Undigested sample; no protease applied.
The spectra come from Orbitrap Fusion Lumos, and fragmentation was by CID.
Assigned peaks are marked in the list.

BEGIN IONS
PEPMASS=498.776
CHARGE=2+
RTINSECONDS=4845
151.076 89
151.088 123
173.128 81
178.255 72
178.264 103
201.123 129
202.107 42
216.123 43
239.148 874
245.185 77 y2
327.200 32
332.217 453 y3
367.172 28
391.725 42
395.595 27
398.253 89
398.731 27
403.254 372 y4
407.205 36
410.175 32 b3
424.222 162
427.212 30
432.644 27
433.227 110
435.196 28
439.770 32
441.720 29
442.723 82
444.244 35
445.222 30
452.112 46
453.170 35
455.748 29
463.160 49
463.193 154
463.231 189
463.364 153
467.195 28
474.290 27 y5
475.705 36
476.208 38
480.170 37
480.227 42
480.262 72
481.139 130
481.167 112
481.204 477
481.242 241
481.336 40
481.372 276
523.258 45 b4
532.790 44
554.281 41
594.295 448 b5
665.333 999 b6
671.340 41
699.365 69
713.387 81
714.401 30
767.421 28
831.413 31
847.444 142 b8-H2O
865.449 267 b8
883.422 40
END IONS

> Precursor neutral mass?
995.537 Da. Working: subtract the proton mass 1.00728 from the m/z, then multiply by 2.

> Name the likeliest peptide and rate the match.
VYM(ox)LAASLL
Confidence: 0.99
Runners-up: none

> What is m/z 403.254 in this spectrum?
That peak, m/z 403.254, is y4: the last 4 residues (ASLL), charge 1+.

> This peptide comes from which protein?
Sphingolipid delta(4)-desaturase DES1 (DEGS1, O15121), residues 210 to 218.

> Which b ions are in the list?
b3, b4, b5, b6 and b8.